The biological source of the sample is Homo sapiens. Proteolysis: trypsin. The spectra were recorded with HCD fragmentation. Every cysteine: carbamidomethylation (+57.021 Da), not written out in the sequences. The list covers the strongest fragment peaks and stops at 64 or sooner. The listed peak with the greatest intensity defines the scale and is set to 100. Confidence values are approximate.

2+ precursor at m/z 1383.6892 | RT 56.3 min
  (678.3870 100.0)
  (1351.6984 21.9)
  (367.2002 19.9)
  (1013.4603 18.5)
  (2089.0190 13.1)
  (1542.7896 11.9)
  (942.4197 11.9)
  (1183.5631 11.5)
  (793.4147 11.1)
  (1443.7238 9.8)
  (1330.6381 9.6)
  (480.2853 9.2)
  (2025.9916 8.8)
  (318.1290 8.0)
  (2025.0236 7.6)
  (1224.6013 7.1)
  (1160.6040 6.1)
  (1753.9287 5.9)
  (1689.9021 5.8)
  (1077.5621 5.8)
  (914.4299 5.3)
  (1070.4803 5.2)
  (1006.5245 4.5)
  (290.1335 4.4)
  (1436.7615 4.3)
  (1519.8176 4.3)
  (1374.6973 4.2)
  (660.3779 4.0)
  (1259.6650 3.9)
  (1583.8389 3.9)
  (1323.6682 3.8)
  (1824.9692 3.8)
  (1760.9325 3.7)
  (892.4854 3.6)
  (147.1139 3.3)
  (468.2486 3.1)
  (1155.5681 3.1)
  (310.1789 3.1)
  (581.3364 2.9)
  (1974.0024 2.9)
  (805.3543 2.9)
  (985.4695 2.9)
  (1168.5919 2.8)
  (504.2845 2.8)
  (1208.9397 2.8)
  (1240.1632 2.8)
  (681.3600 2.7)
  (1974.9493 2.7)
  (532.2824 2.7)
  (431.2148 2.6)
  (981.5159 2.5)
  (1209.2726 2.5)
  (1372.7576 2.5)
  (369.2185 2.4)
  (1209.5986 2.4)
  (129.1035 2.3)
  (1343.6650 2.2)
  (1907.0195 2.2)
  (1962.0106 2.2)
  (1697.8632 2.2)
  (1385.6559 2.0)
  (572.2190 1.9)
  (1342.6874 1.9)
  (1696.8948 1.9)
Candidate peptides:
1. MWISSAEHAGLFLVM[Oxidation]ANVDPTIGYK, probability 99%
Calculated monoisotopic mass: 2765.3557 Da | Precursor error: +2.9 ppm | Explained intensity: 86% | Taxon: Homo sapiens | Precursor neutral mass: 2765.364 Da | Order not shown by the fragments: M1-W2, S4-E7
Identified fragments:
| m/z | ion |
|---|---|
| 147.1139 | y1+ |
| 310.1789 | y2+ |
| 367.2002 | y3+ |
| 480.2853 | y4+ |
| 581.3364 | y5+ |
| 678.3870 | y6+ |
| 793.4147 | y7+ |
| 892.4854 | y8+ |
| 1006.5245 | y9+ |
| 1077.5621 | y10+ |
| 1224.6013 | y11+ |
| 1323.6682 | y12+ |
| 1436.7615 | y13+ |
| 1583.8389 | y14+ |
| 1696.8948 | y15+ |
| 1753.9287 | y16+ |
| 1824.9692 | y17+ |
| 1962.0106 | y18+ |
| 981.5159 | y18++ |
| 1168.5919 | y22++ |
| 318.1290 | b2+ |
| 431.2148 | b3+ |
| 805.3543 | b7+ |
| 942.4197 | b8+ |
| 1013.4603 | b9+ |
| 1070.4803 | b10+ |
| 1183.5631 | b11+ |
| 1330.6381 | b12+ |
| 1443.7238 | b13+ |
| 1542.7896 | b14+ |
| 2089.0190 | b19+ |
| 129.1035 | y1-H2O+ |
| 660.3779 | y6-H2O+ |
| 1160.6040 | y11-CH4SO+ |
| 1259.6650 | y12-CH4SO+ |
| 1372.7576 | y13-CH4SO+ |
| 1519.8176 | y14-CH4SO+ |
| 290.1335 | a2+ |
| 914.4299 | a8+ |
| 985.4695 | a9+ |
| 1155.5681 | a11+ |
| 1351.6984 | p-CH4SO++ |
| 1374.6973 | p-H2O++ |
| 369.2185 | PTIG internal |
| 532.2824 | PTIGY internal |